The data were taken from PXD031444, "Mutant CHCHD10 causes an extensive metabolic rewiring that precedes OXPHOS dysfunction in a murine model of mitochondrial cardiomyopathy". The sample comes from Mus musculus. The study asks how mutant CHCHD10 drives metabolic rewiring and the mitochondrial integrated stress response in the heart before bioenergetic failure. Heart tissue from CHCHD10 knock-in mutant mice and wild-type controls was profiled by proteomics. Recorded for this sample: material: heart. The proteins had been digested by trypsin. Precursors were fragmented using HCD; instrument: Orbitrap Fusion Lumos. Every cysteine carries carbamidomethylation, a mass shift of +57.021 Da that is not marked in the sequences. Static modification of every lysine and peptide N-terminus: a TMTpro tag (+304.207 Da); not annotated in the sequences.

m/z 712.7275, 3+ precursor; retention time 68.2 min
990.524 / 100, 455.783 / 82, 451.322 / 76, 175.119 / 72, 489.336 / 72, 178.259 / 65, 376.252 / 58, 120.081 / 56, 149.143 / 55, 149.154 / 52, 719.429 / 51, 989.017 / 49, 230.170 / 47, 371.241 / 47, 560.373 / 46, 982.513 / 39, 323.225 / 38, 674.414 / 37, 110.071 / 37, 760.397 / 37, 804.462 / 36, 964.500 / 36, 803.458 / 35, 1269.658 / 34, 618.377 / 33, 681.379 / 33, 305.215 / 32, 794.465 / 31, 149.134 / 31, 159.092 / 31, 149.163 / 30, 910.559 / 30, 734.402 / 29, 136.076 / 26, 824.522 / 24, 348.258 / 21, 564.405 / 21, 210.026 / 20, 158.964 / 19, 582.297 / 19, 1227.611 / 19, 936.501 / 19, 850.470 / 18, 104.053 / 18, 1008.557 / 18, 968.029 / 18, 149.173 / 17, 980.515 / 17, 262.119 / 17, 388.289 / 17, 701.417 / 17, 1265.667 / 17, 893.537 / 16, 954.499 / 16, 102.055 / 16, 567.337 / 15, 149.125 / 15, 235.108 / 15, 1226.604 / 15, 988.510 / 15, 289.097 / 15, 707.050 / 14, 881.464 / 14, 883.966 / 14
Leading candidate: ALETMNFDVINGRPVR
Chance of being right: 99%
Other contenders: nothing close
Elemental formula: C87[13C]7H155N25[15N]2O27S | Mass error: +5.8 ppm | Bonds covered: 8 of 15 | Organism: Mus musculus | Residues whose order the peaks leave open: N6-D8, V9-R13, P14-V15
Ion assignments:
990.524 / 100 = ?, 455.783 / 82 = y8++, 451.322 / 76 = ?, 175.119 / 72 = y1, 489.336 / 72 = b2, 178.259 / 65 = ?, 376.252 / 58 = b1, 120.081 / 56 = imm F, 149.143 / 55 = ?, 149.154 / 52 = ?, 719.429 / 51 = b4, 989.017 / 49 = ?, 230.170 / 47 = ?, 371.241 / 47 = y3, 560.373 / 46 = ?, 982.513 / 39 = ?, 323.225 / 38 = ?, 674.414 / 37 = ?, 110.071 / 37 = ?, 760.397 / 37 = ?, 804.462 / 36 = ?, 964.500 / 36 = ?, 803.458 / 35 = ?, 1269.658 / 34 = ?, 618.377 / 33 = b3, 681.379 / 33 = y6-NH3, 305.215 / 32 = whole tag, 794.465 / 31 = y7-NH3, 149.134 / 31 = ?, 159.092 / 31 = ?, 149.163 / 30 = ?, 910.559 / 30 = y8, 734.402 / 29 = ?, 136.076 / 26 = ?, 824.522 / 24 = ?, 348.258 / 21 = a1, 564.405 / 21 = ?, 210.026 / 20 = ?, 158.964 / 19 = ?, 582.297 / 19 = ?, 1227.611 / 19 = b8 M+1, 936.501 / 19 = ?, 850.470 / 18 = b5, 104.053 / 18 = imm M, 1008.557 / 18 = y9-NH3, 968.029 / 18 = ?, 149.173 / 17 = ?, 980.515 / 17 = ?, 262.119 / 17 = ?, 388.289 / 17 = ?, 701.417 / 17 = b4-H2O, 1265.667 / 17 = ?, 893.537 / 16 = y8-NH3, 954.499 / 16 = ?, 102.055 / 16 = imm E, 567.337 / 15 = y5-NH3, 149.125 / 15 = ?, 235.108 / 15 = ?, 1226.604 / 15 = b8, 988.510 / 15 = ?, 289.097 / 15 = ?, 707.050 / 14 = precursor-NH3+++, 881.464 / 14 = ?, 883.966 / 14 = ?